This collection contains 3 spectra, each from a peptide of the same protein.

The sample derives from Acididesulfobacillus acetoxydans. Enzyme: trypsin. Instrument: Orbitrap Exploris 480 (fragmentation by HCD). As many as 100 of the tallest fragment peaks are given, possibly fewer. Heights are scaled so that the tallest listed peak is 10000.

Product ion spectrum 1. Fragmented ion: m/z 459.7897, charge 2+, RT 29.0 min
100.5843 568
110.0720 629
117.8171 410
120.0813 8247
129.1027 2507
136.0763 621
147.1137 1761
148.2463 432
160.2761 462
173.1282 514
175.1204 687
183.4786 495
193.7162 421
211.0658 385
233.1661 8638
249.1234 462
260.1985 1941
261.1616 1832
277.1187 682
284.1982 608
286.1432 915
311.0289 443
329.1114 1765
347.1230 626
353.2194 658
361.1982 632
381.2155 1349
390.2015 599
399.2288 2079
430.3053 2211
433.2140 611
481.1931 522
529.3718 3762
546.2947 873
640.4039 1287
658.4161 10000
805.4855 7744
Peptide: LFEVGLIK
Estimated confidence: near certain
Peak annotations: {"147.1137": "y_1", "260.1985": "y_2", "430.3053": "y_4", "529.3718": "y_5", "658.4161": "y_6", "805.4855": "y_7", "261.1616": "b_2", "390.2015": "b_3", "546.2947": "b_5", "129.1027": "y_1-H2O", "640.4039": "y_6-H2O", "233.1661": "a_2", "249.1234": "FE-CO internal", "277.1187": "FE internal", "284.1982": "GLI internal", "286.1432": "EVG internal", "399.2288": "EVGL internal", "120.0813": "imm(F)"}

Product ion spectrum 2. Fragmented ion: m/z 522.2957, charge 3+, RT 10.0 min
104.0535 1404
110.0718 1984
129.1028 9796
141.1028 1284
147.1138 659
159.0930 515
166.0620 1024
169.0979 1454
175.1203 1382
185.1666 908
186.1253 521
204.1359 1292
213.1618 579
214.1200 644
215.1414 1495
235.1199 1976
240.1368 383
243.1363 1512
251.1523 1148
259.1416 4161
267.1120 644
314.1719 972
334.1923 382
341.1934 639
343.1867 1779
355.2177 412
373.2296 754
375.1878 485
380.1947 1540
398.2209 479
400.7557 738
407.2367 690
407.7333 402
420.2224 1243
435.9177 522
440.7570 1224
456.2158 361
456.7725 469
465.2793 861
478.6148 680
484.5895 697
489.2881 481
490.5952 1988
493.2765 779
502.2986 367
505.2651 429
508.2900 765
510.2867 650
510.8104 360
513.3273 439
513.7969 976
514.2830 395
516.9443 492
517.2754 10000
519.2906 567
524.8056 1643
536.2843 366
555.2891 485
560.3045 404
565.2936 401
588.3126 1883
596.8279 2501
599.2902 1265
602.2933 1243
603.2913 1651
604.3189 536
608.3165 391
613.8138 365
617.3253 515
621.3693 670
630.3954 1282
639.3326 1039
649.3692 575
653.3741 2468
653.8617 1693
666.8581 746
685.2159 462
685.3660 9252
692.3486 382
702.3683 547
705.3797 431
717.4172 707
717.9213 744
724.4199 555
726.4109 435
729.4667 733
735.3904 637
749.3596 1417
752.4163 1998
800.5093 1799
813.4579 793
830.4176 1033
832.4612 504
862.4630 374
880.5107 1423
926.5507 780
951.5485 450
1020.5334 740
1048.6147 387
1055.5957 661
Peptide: MKLHELKPAPGSTR
Estimated confidence: near certain
Peak annotations: {"175.1203": "y_1", "420.2224": "y_4", "517.2754": "y_5", "259.1416": "y_5²⁺", "588.3126": "y_6", "685.3660": "y_7", "343.1867": "y_7²⁺", "813.4579": "y_8", "407.2367": "y_8²⁺", "926.5507": "y_9", "1055.5957": "y_10", "596.8279": "y_11²⁺", "398.2209": "y_11³⁺", "653.3741": "y_12²⁺", "435.9177": "y_12³⁺", "717.4172": "y_13²⁺", "478.6148": "y_13³⁺", "373.2296": "b_3", "510.2867": "b_4", "639.3326": "b_5", "752.4163": "b_6", "880.5107": "b_7", "440.7570": "b_7²⁺", "489.2881": "b_8²⁺", "1048.6147": "b_9", "524.8056": "b_9²⁺", "519.2906": "y_10-H2O²⁺", "355.2177": "b_3-H2O", "735.3904": "b_6-NH3", "724.4199": "a_6", "141.1028": "PA-CO internal", "169.0979": "PA internal", "251.1523": "LH internal", "267.1120": "HE internal", "380.1947": "LHE internal", "493.2765": "LHEL internal", "508.2900": "KLHE internal", "104.0535": "imm(M)", "110.0718": "imm(H)", "717.9213": "y_13²⁺+i"}
Looks chimeric with: LEAVKNALGK (2+, m/z 521.82): y_1 147.1138, y_2 204.1359, b_2 243.1363, b_3 314.1719, y_5 502.2986, y_6 630.3954, y_7 729.4667

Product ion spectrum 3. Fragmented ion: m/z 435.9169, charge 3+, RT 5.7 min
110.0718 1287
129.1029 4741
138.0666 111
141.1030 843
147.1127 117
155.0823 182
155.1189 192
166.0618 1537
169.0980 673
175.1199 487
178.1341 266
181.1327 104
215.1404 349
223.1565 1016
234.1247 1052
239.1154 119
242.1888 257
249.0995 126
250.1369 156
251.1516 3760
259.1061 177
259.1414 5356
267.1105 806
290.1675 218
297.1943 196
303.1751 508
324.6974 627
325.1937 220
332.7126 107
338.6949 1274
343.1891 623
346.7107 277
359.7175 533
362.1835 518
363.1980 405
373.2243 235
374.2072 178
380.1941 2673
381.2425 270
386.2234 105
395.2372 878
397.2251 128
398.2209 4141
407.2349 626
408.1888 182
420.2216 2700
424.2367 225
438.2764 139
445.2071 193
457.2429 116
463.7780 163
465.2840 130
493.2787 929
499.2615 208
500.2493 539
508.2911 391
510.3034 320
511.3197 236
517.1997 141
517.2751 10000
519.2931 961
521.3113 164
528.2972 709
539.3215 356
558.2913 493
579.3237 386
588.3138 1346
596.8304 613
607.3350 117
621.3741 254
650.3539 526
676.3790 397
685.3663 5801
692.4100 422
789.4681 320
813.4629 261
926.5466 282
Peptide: LHELKPAPGSTR
Estimated confidence: near certain
Peak annotations: {"175.1199": "y_1", "363.1980": "y_3", "420.2216": "y_4", "517.2751": "y_5", "259.1414": "y_5²⁺", "588.3138": "y_6", "685.3663": "y_7", "343.1891": "y_7²⁺", "813.4629": "y_8", "407.2349": "y_8²⁺", "926.5466": "y_9", "463.7780": "y_9²⁺", "528.2972": "y_10²⁺", "596.8304": "y_11²⁺", "398.2209": "y_11³⁺", "251.1516": "b_2", "380.1941": "b_3", "493.2787": "b_4", "621.3741": "b_5", "359.7175": "b_6²⁺", "789.4681": "b_7", "395.2372": "b_7²⁺", "499.2615": "y_5-H2O", "500.2493": "y_5-NH3", "250.1369": "y_5-H2O²⁺", "519.2931": "y_10-H2O²⁺", "362.1835": "b_3-H2O", "223.1565": "a_2", "465.2840": "a_4", "141.1030": "PA-CO internal", "155.0823": "PG internal", "169.0980": "PA internal", "239.1154": "HE-CO internal", "242.1888": "LK internal", "249.0995": "HE-H2O internal", "267.1105": "HE internal", "297.1943": "KPA internal", "508.2911": "HELK internal", "110.0718": "imm(H)"}

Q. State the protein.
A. Large ribosomal subunit protein uL15 (rplO, A0A8S0X3J8).

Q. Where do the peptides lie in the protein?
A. MKLHELKPAPGSTR (1-14), LHELKPAPGSTR (3-14), LFEVGLIK (97-104).

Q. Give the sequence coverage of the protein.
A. 15% of the protein: 22 of 147 residues.